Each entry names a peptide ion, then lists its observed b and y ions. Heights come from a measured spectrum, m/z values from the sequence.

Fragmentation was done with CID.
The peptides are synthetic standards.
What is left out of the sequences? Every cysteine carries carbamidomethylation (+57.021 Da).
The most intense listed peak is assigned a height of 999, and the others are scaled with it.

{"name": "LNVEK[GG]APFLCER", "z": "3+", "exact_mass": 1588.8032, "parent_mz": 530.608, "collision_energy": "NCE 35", "peakList": [[411.2024, 999, "y6++"], [681.8453, 819, "y10++"], [738.8668, 280, "y11++"], [769.4203, 260, "b6"], [821.3975, 240, "y6"], [567.7899, 230, "y8++"], [632.3112, 220, "y9++"], [464.1922, 180, "y3"], [228.1343, 170, "b2"], [577.2762, 170, "y4"], [446.7209, 120, "y7++"], [456.2453, 100, "b4"], [724.3447, 100, "y5"], [507.2744, 80, "b8++"], [327.2027, 70, "b3"], [385.2138, 50, "b6++"], [563.8164, 50, "b9++"], [698.3832, 50, "b5"], [433.7402, 40, "b7++"], [175.1190, 30, "y1"], [289.1418, 30, "y4++"], [643.8317, 30, "b10++"], [304.1616, 20, "y2"], [362.6760, 20, "y5++"], [708.3530, 20, "b11++"], [892.4346, 20, "y7"], [1013.5414, 20, "b8"], [349.6952, 10, "b5++"], [1263.6150, 10, "y9"]]}

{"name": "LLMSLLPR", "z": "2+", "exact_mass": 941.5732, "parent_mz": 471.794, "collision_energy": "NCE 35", "peakList": [[716.4124, 999, "y6"], [227.1754, 330, "b2"], [385.2558, 220, "y3"], [585.3719, 210, "y5"], [358.2159, 150, "b3"], [272.1717, 130, "y2"], [558.3320, 110, "b5"], [671.4160, 90, "b6"], [498.3398, 80, "y4"], [445.2479, 40, "b4"], [829.4964, 30, "y7"], [415.2519, 20, "y7++"], [175.1190, 10, "y1"]]}

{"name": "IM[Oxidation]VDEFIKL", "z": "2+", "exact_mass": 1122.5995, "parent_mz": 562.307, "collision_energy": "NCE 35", "peakList": [[863.4873, 999, "y7"], [864.4172, 959, "b7"], [260.1969, 290, "y2"], [261.1267, 280, "b2"], [764.4189, 280, "y6"], [505.7650, 180, "y8++"], [751.3331, 180, "b6"], [1010.5227, 140, "y8"], [649.3920, 100, "y5"], [360.1952, 90, "b3"], [475.2221, 90, "b4"], [520.3494, 90, "y4"], [496.7597, 70, "b8++"], [604.2647, 60, "b5"], [373.2809, 50, "y3"], [992.5121, 40, "b8"], [382.7131, 20, "y6++"], [432.2473, 20, "y7++"]]}

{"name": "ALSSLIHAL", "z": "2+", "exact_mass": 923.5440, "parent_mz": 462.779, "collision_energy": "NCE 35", "peakList": [[453.2820, 999, "y4"], [740.4301, 509, "y7"], [185.1284, 140, "b2"], [472.2766, 120, "b5"], [340.1979, 80, "y3"], [397.2320, 80, "b8++"], [361.7134, 70, "b7++"], [653.3981, 70, "y6"], [585.3607, 50, "b6"], [272.1605, 40, "b3"], [370.7187, 40, "y7++"], [566.3661, 40, "y5"], [722.4196, 40, "b7"], [793.4567, 30, "b8"], [359.1925, 20, "b4"], [427.2607, 20, "y8++"], [203.1390, 10, "y2"]]}

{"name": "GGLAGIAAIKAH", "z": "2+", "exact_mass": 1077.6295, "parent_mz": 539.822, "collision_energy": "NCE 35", "peakList": [[610.3671, 999, "y6"], [780.4727, 470, "y8"], [923.5673, 470, "b11"], [611.3511, 410, "b8"], [426.2585, 400, "y9++"], [469.2769, 350, "b6"], [468.2929, 270, "y4"], [724.4352, 270, "b9"], [723.4512, 240, "y7"], [355.2088, 230, "y3"], [356.1928, 210, "b5"], [482.8005, 190, "y10++"], [511.3113, 170, "y11++"], [227.1139, 120, "y2"], [228.1343, 110, "b3"], [851.5098, 110, "y9"], [156.0768, 100, "y1"], [299.1714, 100, "b4"], [390.7400, 90, "y8++"], [852.5302, 90, "b10"], [462.2873, 50, "b11++"], [305.6872, 20, "y6++"], [362.2292, 20, "y7++"]]}

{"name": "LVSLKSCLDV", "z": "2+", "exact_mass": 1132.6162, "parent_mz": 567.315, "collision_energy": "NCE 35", "peakList": [[921.4710, 999, "y8"], [508.7759, 659, "b9++"], [901.5176, 270, "b8"], [213.1598, 230, "b2"], [541.3708, 140, "b5"], [721.3549, 140, "y6"], [510.7733, 110, "y9++"], [1016.5445, 110, "b9"], [233.1132, 100, "y2"], [461.2391, 60, "y8++"], [593.2599, 60, "y5"], [834.4390, 60, "y7"], [451.2624, 50, "b8++"], [788.4335, 50, "b7"], [300.1918, 40, "b3"], [413.2758, 30, "b4"], [506.2279, 30, "y4"], [361.1811, 20, "y6++"], [628.4028, 20, "b6"], [1020.5394, 20, "y9"], [346.1973, 10, "y3"]]}

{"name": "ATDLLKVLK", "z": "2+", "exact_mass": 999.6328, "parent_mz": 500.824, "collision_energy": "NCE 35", "peakList": [[414.7813, 999, "y7++"], [600.4443, 784, "y5"], [828.5553, 738, "y7"], [465.3051, 676, "y8++"], [487.3603, 522, "y4"], [854.5346, 507, "b8"], [713.5284, 415, "y6"], [741.4505, 338, "b7"], [288.1190, 307, "b3"], [359.2653, 307, "y3"], [260.1969, 215, "y2"], [401.2031, 215, "b4"], [514.2871, 200, "b5"], [147.1128, 138, "y1"], [173.0921, 138, "b2"], [357.2678, 123, "y6++"], [642.3821, 77, "b6"], [427.7709, 46, "b8++"], [244.1838, 31, "y4++"], [371.2289, 31, "b7++"], [929.6030, 31, "y8"]]}

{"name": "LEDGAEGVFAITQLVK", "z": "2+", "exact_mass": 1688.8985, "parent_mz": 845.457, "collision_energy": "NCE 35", "peakList": [[919.5612, 999, "y8"], [1075.6510, 549, "y10"], [772.4927, 380, "y7"], [588.3715, 310, "y5"], [1204.6936, 300, "y11"], [771.3519, 230, "b8"], [701.4556, 190, "y6"], [1018.6295, 120, "y9"], [1102.5415, 120, "b11"], [918.4203, 90, "b9"], [1543.8003, 90, "b15"], [615.2620, 80, "b6"], [989.4575, 80, "b10"], [1447.7792, 80, "y14"], [487.3239, 70, "y4"], [1332.7522, 70, "y13"], [486.2195, 50, "b5"], [672.2835, 40, "b7"], [1203.5892, 40, "b12"], [1275.7307, 40, "y12"], [1444.7318, 40, "b14"], [358.1609, 30, "b3"], [359.2653, 30, "y3"], [724.3932, 30, "y14++"], [1331.6478, 30, "b13"], [415.1823, 20, "b4"], [788.9145, 20, "y15++"]]}

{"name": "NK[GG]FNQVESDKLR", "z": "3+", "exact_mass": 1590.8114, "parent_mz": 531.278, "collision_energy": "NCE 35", "peakList": [[618.2994, 999, "b4"], [357.1881, 130, "b2"], [487.7669, 110, "y8++"], [739.3915, 100, "y11++"], [747.3995, 100, "y6"], [544.7884, 80, "y9++"], [423.2169, 40, "b6++"], [309.6821, 30, "y5++"], [374.2034, 30, "y6++"], [504.2565, 30, "b3"], [746.3580, 30, "b5"], [416.2980, 20, "y3"], [846.4680, 20, "y7"], [252.6319, 10, "b3++"], [288.2030, 10, "y2"]]}

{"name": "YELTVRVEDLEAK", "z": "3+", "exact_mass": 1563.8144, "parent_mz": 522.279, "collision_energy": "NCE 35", "peakList": [[636.8615, 999, "y11++"], [293.1132, 493, "b2"], [580.3195, 260, "y10++"], [701.3828, 260, "y12++"], [529.7957, 110, "y9++"], [218.1499, 82, "y2"], [460.2766, 82, "y4"], [674.3432, 82, "b11++"], [406.1973, 55, "b3"], [480.2614, 55, "y8++"], [381.7109, 27, "b6++"], [507.2449, 27, "b4"], [575.3035, 27, "y5"], [803.4146, 27, "y7"], [609.8219, 14, "b10++"], [704.3461, 14, "y6"]]}

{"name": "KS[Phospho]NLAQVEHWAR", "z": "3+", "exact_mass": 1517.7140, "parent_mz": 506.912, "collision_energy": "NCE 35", "peakList": [[569.2943, 999, "y4"], [498.7541, 899, "y8++"], [612.3176, 789, "y10++"], [432.2354, 649, "y3"], [698.3369, 649, "y5"], [463.2356, 410, "y7++"], [695.8168, 330, "y11++"], [555.2961, 300, "y9++"], [797.4053, 220, "y6"], [399.2063, 200, "y6++"], [475.7208, 140, "b8++"], [722.3233, 140, "b6"], [297.6360, 130, "b5++"], [246.1561, 120, "y2"], [349.6721, 120, "y5++"], [361.6653, 120, "b6++"], [925.4639, 120, "y7"], [594.2647, 90, "b5"], [672.8085, 90, "b11++"], [544.2502, 70, "b9++"], [285.1508, 60, "y4++"], [296.1006, 60, "b2"], [523.2276, 40, "b4"], [821.3917, 40, "b7"], [175.1190, 30, "y1"], [410.1435, 30, "b3"], [950.4343, 30, "b8"]]}

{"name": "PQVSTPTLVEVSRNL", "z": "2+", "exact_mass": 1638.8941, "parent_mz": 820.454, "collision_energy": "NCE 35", "peakList": [[1127.6418, 999, "y10"], [1315.7216, 370, "y12"], [1414.7900, 290, "y13"], [754.9070, 280, "b14++"], [717.3890, 250, "y6"], [1228.6896, 170, "y11"], [325.1870, 140, "b3"], [588.3464, 140, "y5"], [489.2780, 120, "y4"], [697.8856, 110, "b13++"], [513.2667, 70, "b5"], [923.5197, 70, "b9"], [929.5414, 70, "y8"], [1052.5623, 60, "b10"], [1151.6306, 60, "b11"], [1030.5891, 40, "y9"], [412.2191, 30, "b4"], [402.2459, 20, "y3"], [564.3246, 20, "y10++"], [610.3195, 20, "b6"], [614.8484, 20, "y11++"], [658.3644, 20, "y12++"], [707.8986, 20, "y13++"], [711.3672, 20, "b7"], [771.9279, 20, "y14++"], [1238.6627, 20, "b12"], [1394.7638, 10, "b13"]]}